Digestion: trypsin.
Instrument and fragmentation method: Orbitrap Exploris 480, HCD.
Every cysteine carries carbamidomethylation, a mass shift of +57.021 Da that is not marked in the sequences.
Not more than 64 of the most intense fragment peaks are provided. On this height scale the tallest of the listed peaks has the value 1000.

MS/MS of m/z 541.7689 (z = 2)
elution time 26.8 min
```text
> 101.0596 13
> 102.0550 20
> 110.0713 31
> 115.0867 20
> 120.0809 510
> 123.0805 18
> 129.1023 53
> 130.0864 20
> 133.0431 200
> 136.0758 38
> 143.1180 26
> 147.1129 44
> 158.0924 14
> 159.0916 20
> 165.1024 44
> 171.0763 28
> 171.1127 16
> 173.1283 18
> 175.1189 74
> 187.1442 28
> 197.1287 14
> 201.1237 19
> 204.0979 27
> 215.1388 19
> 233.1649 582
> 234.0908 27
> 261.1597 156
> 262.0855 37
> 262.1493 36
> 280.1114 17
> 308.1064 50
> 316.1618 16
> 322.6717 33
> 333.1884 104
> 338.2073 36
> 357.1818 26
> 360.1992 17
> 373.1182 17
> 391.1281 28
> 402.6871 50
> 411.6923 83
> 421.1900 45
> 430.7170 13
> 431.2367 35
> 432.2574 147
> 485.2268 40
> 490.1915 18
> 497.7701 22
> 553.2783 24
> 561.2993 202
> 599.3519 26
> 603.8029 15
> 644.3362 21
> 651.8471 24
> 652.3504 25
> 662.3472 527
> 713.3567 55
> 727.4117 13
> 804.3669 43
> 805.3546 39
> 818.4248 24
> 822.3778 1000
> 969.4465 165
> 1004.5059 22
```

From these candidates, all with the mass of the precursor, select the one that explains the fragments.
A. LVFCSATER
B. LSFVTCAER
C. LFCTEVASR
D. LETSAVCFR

Chosen: C (LFCTEVASR).

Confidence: firm
What each peak is: 102.0550 [immonium E]; 120.0809 [immonium F]; 133.0431 [immonium C(cam)]; 143.1180 [int. VA-CO]; 158.0924 [y1-NH3]; 171.1127 [int. VA]; 175.1189 [y1]; 233.1649 [a2]; 234.0908 [int. CT-CO]; 261.1597 [b2]; 262.0855 [int. CT]; 262.1493 [y2]; 280.1114 [int. FC-CO]; 308.1064 [int. FC]; 316.1618 [y3-NH3]; 322.6717 [y6-H2O^2+]; 333.1884 [y3]; 373.1182 [int. CTE-H2O]; 391.1281 [int. CTE]; 402.6871 [y7-H2O^2+]; 411.6923 [y7^2+]; 421.1900 [b3]; 432.2574 [y4]; 485.2268 [y8^2+]; 561.2993 [y5]; 644.3362 [y6-H2O]; 662.3472 [y6]; 804.3669 [y7-H2O]; 805.3546 [y7-NH3]; 822.3778 [y7]; 969.4465 [y8]